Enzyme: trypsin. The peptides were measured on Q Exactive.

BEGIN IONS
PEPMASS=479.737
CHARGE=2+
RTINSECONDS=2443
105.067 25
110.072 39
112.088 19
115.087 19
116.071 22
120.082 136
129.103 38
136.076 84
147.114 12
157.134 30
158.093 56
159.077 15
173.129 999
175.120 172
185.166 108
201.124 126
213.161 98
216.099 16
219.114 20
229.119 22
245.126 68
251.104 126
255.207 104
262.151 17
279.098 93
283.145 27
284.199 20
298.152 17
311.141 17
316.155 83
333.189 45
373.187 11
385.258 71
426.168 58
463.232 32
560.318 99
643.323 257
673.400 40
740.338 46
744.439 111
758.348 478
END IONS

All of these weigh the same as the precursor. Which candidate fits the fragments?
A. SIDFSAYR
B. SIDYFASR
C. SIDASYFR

Answer: B
Per candidate, the matched b and y ions number 5 for A, 7 for B and 5 for C.

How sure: 0.99
Matched peaks:
ion	m/z
y1	175.120
y2	262.151
y3	333.189
y5	643.323
y6	758.348
b2	201.124
b3	316.155
y1-NH3	158.093
y2-NH3	245.126
y4-NH3	463.232
y6-H2O	740.338
a2	173.129
int. AS	159.077
int. FA	219.114
int. ID	229.119
int. DY-CO	251.104
int. DY	279.098
int. YF-CO	283.145
int. YF	311.141
int. DYF	426.168
Imm-R-NH3	112.088
Imm-F	120.082
Imm-Y	136.076
Probable second peptide in the scan: VLAIGISQR (2+), giving b2 213.161, b3 284.199, y5 560.318, y6 673.400, y7 744.439